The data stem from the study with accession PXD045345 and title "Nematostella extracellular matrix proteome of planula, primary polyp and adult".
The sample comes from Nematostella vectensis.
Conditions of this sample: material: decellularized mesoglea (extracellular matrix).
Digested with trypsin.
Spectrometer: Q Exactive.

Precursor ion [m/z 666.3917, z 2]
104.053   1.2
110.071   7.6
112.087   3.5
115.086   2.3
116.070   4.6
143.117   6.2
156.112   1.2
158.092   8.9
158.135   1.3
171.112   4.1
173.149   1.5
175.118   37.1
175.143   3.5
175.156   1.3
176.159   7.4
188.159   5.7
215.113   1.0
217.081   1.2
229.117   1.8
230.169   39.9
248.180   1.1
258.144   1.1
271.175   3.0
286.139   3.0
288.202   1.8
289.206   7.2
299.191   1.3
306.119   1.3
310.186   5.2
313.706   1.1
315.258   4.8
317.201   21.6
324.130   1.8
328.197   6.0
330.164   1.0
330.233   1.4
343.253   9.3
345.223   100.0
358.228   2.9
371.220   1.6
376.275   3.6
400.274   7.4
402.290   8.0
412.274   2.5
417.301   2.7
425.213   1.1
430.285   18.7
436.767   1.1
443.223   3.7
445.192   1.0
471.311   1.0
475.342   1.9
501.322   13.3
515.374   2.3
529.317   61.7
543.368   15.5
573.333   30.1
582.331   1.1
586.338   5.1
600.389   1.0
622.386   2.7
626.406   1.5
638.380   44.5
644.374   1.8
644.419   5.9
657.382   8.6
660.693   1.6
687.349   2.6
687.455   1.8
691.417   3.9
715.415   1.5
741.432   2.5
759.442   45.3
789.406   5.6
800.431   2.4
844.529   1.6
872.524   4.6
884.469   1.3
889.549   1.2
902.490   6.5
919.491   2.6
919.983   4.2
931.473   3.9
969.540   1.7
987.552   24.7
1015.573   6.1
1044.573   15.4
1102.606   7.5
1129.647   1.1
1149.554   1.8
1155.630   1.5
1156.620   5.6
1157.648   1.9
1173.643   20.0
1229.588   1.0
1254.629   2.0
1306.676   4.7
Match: (+229.16)-SILTDIDGIR (prob. 0.99)
Elemental formula: C55[13C]4H103N14[15N]O19
Calculated monoisotopic mass: 1330.7659 Da
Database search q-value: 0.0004
From protein: ABC transporter domain-containing protein (NEMVEDRAFT_v1g82333, A7RI12)
Position in protein: 565-574
Measured neutral mass: 1330.769 Da
Stretches of unproven order: none
Labelled peaks: 112.087 -> imm(R-17); 143.117 -> internal GI-28; 158.092 -> y1-17; 171.112 -> internal GI; 175.118 -> y1; 217.081 -> internal TD; 229.117 -> internal DI; 230.169 -> tag ion; 271.175 -> y2-17; 286.139 -> internal IDG; 288.202 -> y2; 289.206 -> a1; 317.201 -> b1; 328.197 -> y3-17; 330.164 -> internal LTD; 345.223 -> y3; 402.290 -> a2; 412.274 -> b2-18; 430.285 -> b2; 443.223 -> y4-17; 445.192 -> internal TDID; 515.374 -> a3; 543.368 -> b3; 573.333 -> y5; 626.406 -> b4-18; 644.419 -> b4; 657.382 -> p-18^2; 741.432 -> b5-18; 759.442 -> b5; 789.406 -> y7; 844.529 -> a6; 872.524 -> b6; 902.490 -> y8; 969.540 -> b7-18; 987.552 -> b7; 1015.573 -> y9; 1044.573 -> b8; 1157.648 -> b9